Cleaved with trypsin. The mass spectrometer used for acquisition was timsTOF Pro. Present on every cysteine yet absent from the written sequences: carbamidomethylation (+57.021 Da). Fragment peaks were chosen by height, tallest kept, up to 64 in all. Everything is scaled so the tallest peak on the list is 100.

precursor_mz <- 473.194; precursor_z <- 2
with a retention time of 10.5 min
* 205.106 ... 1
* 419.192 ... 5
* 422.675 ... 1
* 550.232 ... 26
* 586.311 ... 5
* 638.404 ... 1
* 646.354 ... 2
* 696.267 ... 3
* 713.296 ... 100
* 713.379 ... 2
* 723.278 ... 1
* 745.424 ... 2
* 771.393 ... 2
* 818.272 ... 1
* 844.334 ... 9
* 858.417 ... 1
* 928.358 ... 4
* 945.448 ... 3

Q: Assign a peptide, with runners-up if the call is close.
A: TMYMEDR 99%

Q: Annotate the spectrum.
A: y5 = 713.296, y4 = 550.232, y6 = 844.334, y3 = 419.192, y5-NH3 = 696.267, y6 2+ = 422.675

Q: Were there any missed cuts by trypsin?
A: Missed sites: 0.

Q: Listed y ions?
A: y3, y4, y5 and y6.

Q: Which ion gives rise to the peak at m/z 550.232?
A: It is y4 at m/z 550.232: the last 4 residues (MEDR), charge 1+.